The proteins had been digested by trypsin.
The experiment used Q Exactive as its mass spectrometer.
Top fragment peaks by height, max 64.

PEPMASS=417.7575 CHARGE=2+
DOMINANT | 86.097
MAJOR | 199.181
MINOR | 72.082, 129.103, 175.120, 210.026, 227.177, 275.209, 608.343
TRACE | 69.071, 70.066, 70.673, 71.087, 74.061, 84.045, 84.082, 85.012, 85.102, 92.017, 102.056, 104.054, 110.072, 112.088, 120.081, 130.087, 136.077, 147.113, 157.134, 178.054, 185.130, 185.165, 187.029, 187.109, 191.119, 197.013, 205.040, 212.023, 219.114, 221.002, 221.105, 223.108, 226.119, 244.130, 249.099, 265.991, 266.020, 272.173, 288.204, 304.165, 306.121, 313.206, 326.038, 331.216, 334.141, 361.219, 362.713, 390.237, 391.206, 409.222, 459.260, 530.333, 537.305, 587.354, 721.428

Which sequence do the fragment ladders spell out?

The precursor at m/z 417.7575, charge 2+, has a neutral mass of 833.500 Da.

Reading from the C-terminal end, the y series starts at water plus a proton (19.018):
y1 147.113: +128.095 = K
y2 275.209: +128.096 = K
y3 390.237: +115.028 = D
y4 537.305: +147.068 = F
y5 608.343: +71.038 = A
y6 721.428: +113.085 = L/I
What remains between the final y ion and the whole peptide (MH+)? 113.08 = L/I

The assignment is IIAFDKK, and calculation gives its mass as 833.501 Da. These steps cannot tell L from I.

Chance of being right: 99%
Interpreted peaks:
84.082 → imm K-17
86.097 → imm L/I
120.081 → imm F
129.103 → y1-18
130.087 → y1-17
147.113 → y1
157.134 → internal-IA-28
185.130 → internal-IA
191.119 → internal-AF-28
199.181 → a2
219.114 → internal-AF
227.177 → b2
244.130 → internal-DK
275.209 → y2
334.141 → internal-AFD
361.219 → y6^2
390.237 → y3
537.305 → y4
608.343 → y5
721.428 → y6